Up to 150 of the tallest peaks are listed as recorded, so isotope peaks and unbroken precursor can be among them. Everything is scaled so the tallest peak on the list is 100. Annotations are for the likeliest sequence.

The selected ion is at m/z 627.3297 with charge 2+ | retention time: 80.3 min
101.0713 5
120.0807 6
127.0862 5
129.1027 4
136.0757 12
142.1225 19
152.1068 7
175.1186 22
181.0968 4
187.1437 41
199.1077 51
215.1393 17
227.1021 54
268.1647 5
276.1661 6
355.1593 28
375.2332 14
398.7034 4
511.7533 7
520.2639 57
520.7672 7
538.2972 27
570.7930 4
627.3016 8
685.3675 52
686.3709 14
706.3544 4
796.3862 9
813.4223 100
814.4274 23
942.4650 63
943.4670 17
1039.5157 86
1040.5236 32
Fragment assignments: y6 = 813.4223, y8 = 1039.5157, y7 = 942.4650, y8++ = 520.2639, int PE = 227.1021, y5 = 685.3675, int TP = 199.1077, a2 = 187.1437, y8 13C = 1040.5236, int PEQ = 355.1593, y4 = 538.2972, y6 13C = 814.4274, y1 = 175.1186, y7 13C = 943.4670, b2 = 215.1393, y3 = 375.2332, y5 13C = 686.3709, imm(Y) = 136.0757, y8-NH3++ = 511.7533, y8++ 13C = 520.7672, imm(F) = 120.0807, y2 = 276.1661, imm(Q) = 101.0713, y9++ = 570.7930, y6-NH3++ = 398.7034, int TP-H2O = 181.0968
Proposed sequence: LTPEQFYVTR 0.99
Calculated monoisotopic mass: 1252.6452 Da | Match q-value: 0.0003 | From protein: Methionine-R-sulfoxide reductase B2, mitochondrial (MSRB2, Q9Y3D2) | Protein positions: 58-67 | Organism: Homo sapiens

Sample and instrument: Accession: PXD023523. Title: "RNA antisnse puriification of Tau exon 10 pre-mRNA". Sample origin: Homo sapiens. Experimental condition: strain: SH-SY5Y; material: cells; genotype: stably expressing Tau minigene; treatment: Tau minigene pre-mRNA probe pull-down; extract: RNA antisense purification after UV crosslinking. Proteins were cut into peptides with trypsin. The spectra come from Q Exactive HF, and fragmentation was by HCD.